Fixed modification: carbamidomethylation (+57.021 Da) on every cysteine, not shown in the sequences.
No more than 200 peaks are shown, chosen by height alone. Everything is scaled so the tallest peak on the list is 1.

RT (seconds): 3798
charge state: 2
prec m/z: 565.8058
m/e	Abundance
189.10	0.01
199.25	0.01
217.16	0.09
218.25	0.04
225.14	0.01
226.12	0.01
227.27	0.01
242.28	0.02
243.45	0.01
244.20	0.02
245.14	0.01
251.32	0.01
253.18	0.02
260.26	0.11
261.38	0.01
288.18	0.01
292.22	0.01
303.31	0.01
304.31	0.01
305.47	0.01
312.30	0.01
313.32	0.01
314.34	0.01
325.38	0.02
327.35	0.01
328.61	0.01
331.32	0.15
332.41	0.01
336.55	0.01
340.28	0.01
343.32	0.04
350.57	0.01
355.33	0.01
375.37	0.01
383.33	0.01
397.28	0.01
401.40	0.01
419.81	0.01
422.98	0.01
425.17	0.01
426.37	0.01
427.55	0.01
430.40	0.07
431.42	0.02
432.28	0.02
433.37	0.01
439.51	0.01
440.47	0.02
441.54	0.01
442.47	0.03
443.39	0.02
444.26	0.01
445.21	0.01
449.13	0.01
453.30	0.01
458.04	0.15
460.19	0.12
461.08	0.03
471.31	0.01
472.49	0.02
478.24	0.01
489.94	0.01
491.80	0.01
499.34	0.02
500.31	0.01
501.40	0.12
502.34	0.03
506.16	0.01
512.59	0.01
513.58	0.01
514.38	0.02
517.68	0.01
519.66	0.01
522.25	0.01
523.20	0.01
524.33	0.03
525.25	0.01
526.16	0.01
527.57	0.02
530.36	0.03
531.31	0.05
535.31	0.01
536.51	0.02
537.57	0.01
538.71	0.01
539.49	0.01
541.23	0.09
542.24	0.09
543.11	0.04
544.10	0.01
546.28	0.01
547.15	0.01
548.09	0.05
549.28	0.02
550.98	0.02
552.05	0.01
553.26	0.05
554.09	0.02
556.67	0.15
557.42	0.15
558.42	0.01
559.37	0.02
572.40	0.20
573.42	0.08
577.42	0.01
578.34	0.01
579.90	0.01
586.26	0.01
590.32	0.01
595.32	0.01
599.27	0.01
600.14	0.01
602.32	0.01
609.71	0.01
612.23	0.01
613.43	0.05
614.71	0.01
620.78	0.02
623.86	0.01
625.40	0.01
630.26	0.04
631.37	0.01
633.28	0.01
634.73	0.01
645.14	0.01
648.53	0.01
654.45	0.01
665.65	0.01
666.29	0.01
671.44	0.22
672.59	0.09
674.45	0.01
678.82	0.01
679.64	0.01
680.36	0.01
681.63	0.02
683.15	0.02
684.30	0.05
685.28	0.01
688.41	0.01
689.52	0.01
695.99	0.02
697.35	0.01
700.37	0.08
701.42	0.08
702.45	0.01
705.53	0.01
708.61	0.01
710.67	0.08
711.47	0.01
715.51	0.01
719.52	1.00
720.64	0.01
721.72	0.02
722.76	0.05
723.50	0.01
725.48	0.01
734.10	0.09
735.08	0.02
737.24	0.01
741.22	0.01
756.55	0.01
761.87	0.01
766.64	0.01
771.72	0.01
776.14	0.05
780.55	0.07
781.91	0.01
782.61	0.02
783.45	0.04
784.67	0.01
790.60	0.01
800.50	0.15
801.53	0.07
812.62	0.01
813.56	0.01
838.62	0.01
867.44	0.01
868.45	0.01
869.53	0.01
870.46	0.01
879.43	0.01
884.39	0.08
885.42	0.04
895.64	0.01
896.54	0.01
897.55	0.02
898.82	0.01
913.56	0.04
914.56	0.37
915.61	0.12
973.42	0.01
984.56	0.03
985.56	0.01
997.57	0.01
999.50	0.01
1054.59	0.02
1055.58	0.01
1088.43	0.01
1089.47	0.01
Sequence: SENEVAAVLAK - secure
Chemical formula: C48H83N13O18; Precursor error: -0.8 ppm; Matched intensity: 42%; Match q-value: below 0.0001; Measured neutral mass: 1129.597 Da; Order taken from the database: S1-E2
Peak identities:
- 218.25: y2
- 331.32: y3
- 430.40: y4
- 501.40: y5
- 572.40: y6
- 671.44: y7
- 800.50: y8
- 914.56: y9
- 458.04: y9 2+
- 217.16: b2
- 460.19: b4
- 630.26: b6
- 913.56: b9
- 984.56: b10
- 897.55: y9-NH3
- 541.23: b5-H2O
- 542.24: b5-NH3
- 684.30: b7-NH3
- 531.31: a5
- 556.67: parent-H2O 2+
- 431.42: y4 isotope
- 461.08: b4 isotope
- 502.34: y5 isotope
- 543.11: b5-NH3 isotope
- 573.42: y6 isotope
- 631.37: b6 isotope
- 672.59: y7 isotope
- 685.28: b7-NH3 isotope
- 801.53: y8 isotope
- 915.61: y9 isotope
- 985.56: b10 isotope

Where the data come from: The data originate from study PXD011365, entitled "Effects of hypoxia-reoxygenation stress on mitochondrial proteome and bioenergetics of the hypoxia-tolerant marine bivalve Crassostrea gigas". Sample organism: Magallana gigas. Experimental condition: material: gill mitochondria; extract: phosphoprotein-enriched mitochondrial proteins. Enzyme used for proteolysis: trypsin. The method of fragmentation was CID. MS2 resolution: low (0.5 m/z tolerance).